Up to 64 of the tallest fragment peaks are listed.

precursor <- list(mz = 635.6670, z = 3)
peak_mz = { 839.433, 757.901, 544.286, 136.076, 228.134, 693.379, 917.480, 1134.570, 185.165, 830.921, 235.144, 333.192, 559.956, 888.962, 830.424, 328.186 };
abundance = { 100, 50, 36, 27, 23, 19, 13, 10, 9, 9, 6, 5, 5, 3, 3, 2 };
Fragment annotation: 136.08 is imm. Y; 228.13 is b3; 333.19 is y2; 544.29 is y4; 559.96 is y13 3+; 693.38 is y11 2+; 757.90 is y12 2+; 830.42 is y13-H2O 2+; 830.92 is y13-NH3 2+; 839.43 is y13 2+; 888.96 is y14 2+; 917.48 is y15 2+
ID: AGVYEELDRSKLPNWK, probability 90%
Modifications: none; Monoisotopic mass: 1903.9792 Da; Error: -0.0 ppm; Matched intensity: 92%; Backbone bonds with an ion: 7 of 15; From protein: Spermidine/putrescine ABC transporter-periplasmic subunit (spuD, Q88CJ9); Taxon: Pseudomonas putida; Neutral mass: 1903.979 Da; Order not shown by the fragments: E6-L12, P13-N14, W15-K16

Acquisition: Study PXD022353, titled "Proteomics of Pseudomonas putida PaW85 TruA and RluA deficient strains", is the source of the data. Organism of origin: Pseudomonas putida KT2440. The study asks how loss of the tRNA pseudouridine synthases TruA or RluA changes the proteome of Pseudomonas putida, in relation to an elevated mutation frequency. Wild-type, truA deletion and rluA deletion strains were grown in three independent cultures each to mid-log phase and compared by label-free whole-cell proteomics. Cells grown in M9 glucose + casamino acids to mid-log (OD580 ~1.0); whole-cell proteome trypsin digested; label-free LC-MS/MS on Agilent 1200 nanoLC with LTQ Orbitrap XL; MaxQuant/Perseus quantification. Recorded for this sample: strain: PaW85 (KT2440 isogenic); material: whole cells; genotype: truA deletion; medium: M9 glucose + casamino acids; time: mid-log phase. Enzyme: trypsin. The spectra were recorded on LTQ Orbitrap XL.